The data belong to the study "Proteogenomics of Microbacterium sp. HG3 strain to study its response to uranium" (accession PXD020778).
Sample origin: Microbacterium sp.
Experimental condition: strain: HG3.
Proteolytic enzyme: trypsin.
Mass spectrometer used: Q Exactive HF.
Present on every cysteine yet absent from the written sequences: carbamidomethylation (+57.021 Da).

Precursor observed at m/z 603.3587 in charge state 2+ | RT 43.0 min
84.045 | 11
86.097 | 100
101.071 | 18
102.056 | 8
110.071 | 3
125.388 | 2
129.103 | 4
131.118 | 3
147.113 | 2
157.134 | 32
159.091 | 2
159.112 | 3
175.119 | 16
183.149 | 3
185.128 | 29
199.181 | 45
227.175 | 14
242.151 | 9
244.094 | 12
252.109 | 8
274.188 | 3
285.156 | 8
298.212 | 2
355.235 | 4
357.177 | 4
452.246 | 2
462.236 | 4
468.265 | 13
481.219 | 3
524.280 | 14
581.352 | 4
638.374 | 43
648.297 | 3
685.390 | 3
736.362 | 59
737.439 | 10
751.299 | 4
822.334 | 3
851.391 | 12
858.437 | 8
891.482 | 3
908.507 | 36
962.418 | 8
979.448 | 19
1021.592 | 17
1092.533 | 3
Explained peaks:
175.119  y1
274.188  y2
468.265  y4
581.352  y5
638.374  y6
737.439  y7
908.507  y9
1021.592  y10
185.128  b2
298.212  b3
355.235  b4
891.482  y9-NH3
452.246  b5-NH3
157.134  a2
199.181  internal-LL-CO
227.175  internal-LL
285.156  internal-LGN
86.097  immonium L/I
110.071  immonium H
Match: ALLGNVGLGHVR
Estimated confidence: secure, 99%
Modifications: none | Calculated mass: 1204.7040 Da | Precursor error: -1.0 ppm | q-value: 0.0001 | Precursor neutral mass: 1204.703 Da | Stretches of unproven order: A1-L2, G9-H10
Probable second peptide in the scan: HNPETGDAEPLADWEK [z=3] - y1 147.113, b2 252.109, y3 462.236, y5 648.297, b7 751.299, b8 822.334, y7 858.437